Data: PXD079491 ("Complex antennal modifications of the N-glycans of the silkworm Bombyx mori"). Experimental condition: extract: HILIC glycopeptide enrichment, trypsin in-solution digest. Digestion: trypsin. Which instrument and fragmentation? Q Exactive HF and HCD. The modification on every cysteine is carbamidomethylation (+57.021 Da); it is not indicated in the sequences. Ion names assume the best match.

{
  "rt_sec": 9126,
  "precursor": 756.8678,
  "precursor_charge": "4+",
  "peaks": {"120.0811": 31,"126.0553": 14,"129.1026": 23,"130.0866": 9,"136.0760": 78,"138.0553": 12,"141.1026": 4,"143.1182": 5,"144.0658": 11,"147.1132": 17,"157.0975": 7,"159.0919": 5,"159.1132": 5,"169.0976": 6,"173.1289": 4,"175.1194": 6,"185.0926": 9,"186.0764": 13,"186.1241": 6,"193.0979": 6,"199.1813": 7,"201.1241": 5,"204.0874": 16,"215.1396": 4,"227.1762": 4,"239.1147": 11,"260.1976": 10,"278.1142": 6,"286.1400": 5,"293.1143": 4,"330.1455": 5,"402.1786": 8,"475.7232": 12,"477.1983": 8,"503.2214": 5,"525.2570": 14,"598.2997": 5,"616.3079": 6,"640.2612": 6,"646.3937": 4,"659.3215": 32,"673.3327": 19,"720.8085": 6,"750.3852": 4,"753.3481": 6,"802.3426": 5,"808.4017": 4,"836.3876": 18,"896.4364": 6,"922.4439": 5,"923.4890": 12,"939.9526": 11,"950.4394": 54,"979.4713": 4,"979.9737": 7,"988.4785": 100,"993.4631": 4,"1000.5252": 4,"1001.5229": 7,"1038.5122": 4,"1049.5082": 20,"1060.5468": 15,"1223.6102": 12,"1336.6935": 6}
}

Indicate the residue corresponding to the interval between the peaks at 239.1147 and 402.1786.
The gap comes to 163.0639. The residue that fits is tyrosine (Y), residue mass 163.0633.

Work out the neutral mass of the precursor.
Evaluating 4 × (m/z − 1.00728) gives 3023.442 Da.

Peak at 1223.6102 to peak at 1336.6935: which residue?
They sit 113.0833 apart, and that matches leucine or isoleucine (L/I) (residue mass 113.0841).

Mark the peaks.
y1 (147.1132); y2 (260.1976); y8 (923.4890); y9 (1060.5468); y10 (1223.6102); y11 (1336.6935); y12++ (750.3852); y14++ (896.4364); y15++ (939.9526); y16++ (988.4785); y16+++ (659.3215); b2 (239.1147); b3 (402.1786); b4 (503.2214); b5 (616.3079); b6 (673.3327); b8 (950.4394); b8++ (475.7232); b9 (1049.5082); b9++ (525.2570); y1-H2O (129.1026); y1-NH3 (130.0866); y16-H2O++ (979.4713); y16-NH3++ (979.9737); b5-H2O (598.2997); a8 (922.4439); int. PS-CO (157.0975); int. PS (185.0926); int. LL-CO (199.1813); int. TL (215.1396); int. LL (227.1762); int. YN (278.1142); int. YE (293.1143); int. PSYE (477.1983); int. PSYEY (640.2612); int. PSYEYL (753.3481); imm. Y (136.0760)

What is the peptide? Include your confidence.
THYTLGYNVPSYEYLYHSGNEYLLK
Chance of being right: 0.99

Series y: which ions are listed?
y1, y2, y8, y9, y10, y11, y12, y14, y15 and y16.

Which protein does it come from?
Dolichyl-diphosphooligosaccharide--protein glycosyltransferase subunit 1 (A0A8R1WP08), residues 326 to 350.